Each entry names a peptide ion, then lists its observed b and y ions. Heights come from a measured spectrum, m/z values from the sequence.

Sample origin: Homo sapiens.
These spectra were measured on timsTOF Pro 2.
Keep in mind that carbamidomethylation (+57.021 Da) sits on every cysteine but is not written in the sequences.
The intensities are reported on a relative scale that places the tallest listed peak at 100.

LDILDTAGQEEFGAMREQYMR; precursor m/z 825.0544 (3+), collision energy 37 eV
342.20=75 b3,
455.29=21 b4,
570.31=30 b5,
773.84=35 y12^2+,
837.87=77 y13^2+,
866.38=73 y14^2+,
901.90=81 y15^2+,
952.42=15 y16^2+,
1009.94=100 y17^2+,
1066.48=70 y18^2+,
1180.54=61 y20^2+

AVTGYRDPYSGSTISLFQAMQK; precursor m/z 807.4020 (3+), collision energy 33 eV
275.17=13 y2,
406.21=99 y3,
476.75=44 y8^2+,
477.25=54 y4,
492.25=13 b5,
533.29=68 y9^2+,
555.76=72 b10^2+,
583.82=83 y10^2+,
584.28=71 b11^2+,
605.31=59 y5,
627.33=14 y11^2+,
627.79=73 b12^2+,
648.35=62 b6,
678.31=100 b13^2+,
734.86=79 b14^2+,
752.38=27 y6,
763.37=13 b7,
778.37=13 b15^2+,
834.92=32 b16^2+,
860.43=15 b8,
865.46=54 y7,
952.49=51 y8,
972.48=31 b18^2+,
1008.00=76 b19^2+,
1023.49=55 b9,
1046.51=26 y18^2+,
1065.58=44 y9,
1075.02=15 y19^2+,
1110.52=58 b10,
1125.55=62 y20^2+,
1137.55=74 b21^2+,
1166.62=51 y10,
1167.54=50 b11,
1254.57=28 b12,
1355.62=14 b13,
1468.71=14 b14

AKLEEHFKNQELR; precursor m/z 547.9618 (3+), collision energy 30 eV
288.20=100 y2,
417.25=59 y3,
536.29=54 y8^2+,
545.30=52 y4,
549.29=25 b9^2+,
600.81=90 y9^2+,
659.35=71 y5,
665.33=70 y10^2+,
708.37=68 b6,
721.87=52 y11^2+,
787.44=45 y6,
855.44=21 b7,
934.51=47 y7,
1071.57=54 y8,
1200.61=53 y9